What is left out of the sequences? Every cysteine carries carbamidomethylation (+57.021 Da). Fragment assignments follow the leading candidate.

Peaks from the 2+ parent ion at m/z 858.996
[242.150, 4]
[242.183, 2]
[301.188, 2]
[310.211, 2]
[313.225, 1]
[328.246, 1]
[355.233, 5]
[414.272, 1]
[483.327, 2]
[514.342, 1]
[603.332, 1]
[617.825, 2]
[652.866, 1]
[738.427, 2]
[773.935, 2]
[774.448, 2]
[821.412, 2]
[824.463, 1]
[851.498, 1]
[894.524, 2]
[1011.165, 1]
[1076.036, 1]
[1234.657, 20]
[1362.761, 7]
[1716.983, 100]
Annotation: y3 +GPK 301.188 | y4 +I 414.272 | y8 894.524 | y12 1234.657 | y12++ 617.825 | y13 +K 1362.761 | y14++ +L 738.427 | y15++ +A 773.935 | b3 +AVA 242.150 | b4 +L 355.233 | b5 +K 483.327 | p 1716.983 | int. ALK 313.225
Peptide call: AVALKPGADHIMVIGPK [high, 90%]
Modified residues: none
Theoretical neutral mass: 1715.9756 Da
Intensity explained: 89%
Cleavages seen: 7 of 16
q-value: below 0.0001
Protein's organism: Caulobacter vibrioides
Observed mass: 1715.977 Da
Order not shown by the fragments: A1-V2, P6-D9, H10-V13, G15-K17

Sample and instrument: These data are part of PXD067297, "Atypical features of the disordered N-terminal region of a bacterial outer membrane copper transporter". Derived from Caulobacter vibrioides NA1000. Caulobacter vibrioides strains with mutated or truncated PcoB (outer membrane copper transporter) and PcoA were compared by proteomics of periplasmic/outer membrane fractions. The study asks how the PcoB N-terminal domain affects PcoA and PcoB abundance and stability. Conditions of this sample: strain: NA1000; medium: PYE. Digested with trypsin. The experiment used timsTOF Pro as its mass spectrometer.